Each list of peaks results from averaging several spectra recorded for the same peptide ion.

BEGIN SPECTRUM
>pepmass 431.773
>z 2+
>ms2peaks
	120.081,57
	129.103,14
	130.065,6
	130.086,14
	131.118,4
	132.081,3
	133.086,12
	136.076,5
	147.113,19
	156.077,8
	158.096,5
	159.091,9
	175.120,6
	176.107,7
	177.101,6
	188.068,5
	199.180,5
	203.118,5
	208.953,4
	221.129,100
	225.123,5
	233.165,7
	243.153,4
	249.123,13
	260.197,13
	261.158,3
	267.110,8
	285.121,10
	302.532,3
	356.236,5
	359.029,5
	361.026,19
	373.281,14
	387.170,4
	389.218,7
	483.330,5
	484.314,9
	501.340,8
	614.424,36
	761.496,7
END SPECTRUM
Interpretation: TFLQLIK - 0.99
Elemental formula: C42H71N9O10 | Calculated mass: 861.5324 Da
Assigned peaks: 120.081 imm F, 129.103 y1-H2O, 130.086 y1-NH3, 147.113 y1, 221.129 a2, 233.165 int(FL-CO), 249.123 b2, 260.197 y2, 261.158 int(FL), 373.281 y3, 389.218 int(FLQ), 483.330 y4-H2O, 484.314 y4-NH3, 501.340 y4, 614.424 y5, 761.496 y6

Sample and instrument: This one is from Escherichia coli. MS2 fragmentation method: HCD.